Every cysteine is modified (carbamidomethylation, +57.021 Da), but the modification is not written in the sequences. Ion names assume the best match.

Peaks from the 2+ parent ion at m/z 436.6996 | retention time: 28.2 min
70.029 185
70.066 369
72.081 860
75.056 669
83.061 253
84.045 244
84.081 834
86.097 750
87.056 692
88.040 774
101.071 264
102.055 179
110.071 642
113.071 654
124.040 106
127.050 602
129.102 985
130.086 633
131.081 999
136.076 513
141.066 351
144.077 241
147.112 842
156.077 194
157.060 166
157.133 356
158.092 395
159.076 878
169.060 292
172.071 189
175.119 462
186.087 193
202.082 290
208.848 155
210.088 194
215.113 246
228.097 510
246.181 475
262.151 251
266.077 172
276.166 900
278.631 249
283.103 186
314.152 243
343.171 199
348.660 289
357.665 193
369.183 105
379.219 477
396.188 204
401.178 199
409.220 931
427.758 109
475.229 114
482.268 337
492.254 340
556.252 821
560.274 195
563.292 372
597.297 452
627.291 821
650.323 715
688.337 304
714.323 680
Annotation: 175.119 -> y_1 +R | 262.151 -> y_2 +S | 409.220 -> y_3 +F | 556.252 -> y_4 +M(+15.99) | 278.631 -> y_4^2 | 627.291 -> y_5 +A | 314.152 -> y_5^2 | 714.323 -> y_6 +S | 357.665 -> y_6^2 | 401.178 -> y_7^2 +S | 159.076 -> b_2 +AS | 158.092 -> y_1-NH3 | 492.254 -> y_4-CH4SO | 563.292 -> y_5-CH4SO | 650.323 -> y_6-CH4SO | 348.660 -> y_6-H2O^2 | 369.183 -> y_7-CH4SO^2 | 141.066 -> b_2-H2O | 228.097 -> b_3-H2O | 131.081 -> a_2
Peptide: ASSAM(+15.99)FSR
Estimated confidence: confident, 99%
Mods: oxidation on M5 | Formula: C35H57N11O13S | Monoisotopic mass: 871.3858 Da | Intensity explained: 36% | Backbone bonds with an ion: 7 of 7 | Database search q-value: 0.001 | From protein: Ribosome-recycling factor (frr, A0A9R0NTW1) | Location: 32-39 | Protein's organism: Amycolatopsis mediterranei | Observed mass: 871.385 Da | Stretches of unproven order: none

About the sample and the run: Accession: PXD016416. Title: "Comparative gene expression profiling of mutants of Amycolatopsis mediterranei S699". The sample comes from Amycolatopsis mediterranei S699. Recorded for this sample: material: cells. Digestion was done with trypsin. Which instrument? Q Exactive.